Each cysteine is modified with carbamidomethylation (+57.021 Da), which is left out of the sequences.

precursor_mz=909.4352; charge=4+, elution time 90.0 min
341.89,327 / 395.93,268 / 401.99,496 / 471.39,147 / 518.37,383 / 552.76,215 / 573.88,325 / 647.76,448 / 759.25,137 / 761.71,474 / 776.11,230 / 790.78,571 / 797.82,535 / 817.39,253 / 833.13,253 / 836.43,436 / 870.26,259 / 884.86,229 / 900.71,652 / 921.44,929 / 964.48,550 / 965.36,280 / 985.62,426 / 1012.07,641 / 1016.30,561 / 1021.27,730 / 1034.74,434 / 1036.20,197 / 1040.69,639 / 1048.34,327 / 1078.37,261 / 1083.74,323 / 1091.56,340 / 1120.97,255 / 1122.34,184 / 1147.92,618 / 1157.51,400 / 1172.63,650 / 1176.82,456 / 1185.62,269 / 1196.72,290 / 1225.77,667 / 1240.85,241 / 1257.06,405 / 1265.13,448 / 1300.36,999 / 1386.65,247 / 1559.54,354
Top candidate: KIEFEQFLPMMQAISNN[Deamidated]KDQGGYEDFVEGLR
Match probability: 20%
Could also be: KIEFEQFLPMMQAISN[Deamidated]NKDQGGYEDFVEGLR - 15%
The peaks do not settle the modification site.
Measured neutral mass: 3633.712 Da
Matched peaks (first sequence): 518.37 is b(4), 797.82 is b(13)(2+), 817.39 is y(7)-H2O, 921.44 is y(16)(2+), 964.48 is y(8), 965.36 is y(8)+i, 1012.07 is b(17)(2+), 1120.97 is y(20)(2+), 1559.54 is y(27)(2+)

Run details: Proteins were proteolysed with trypsin. Fragmentation mode: CID. Expect fragment mass errors of up to 0.5 m/z.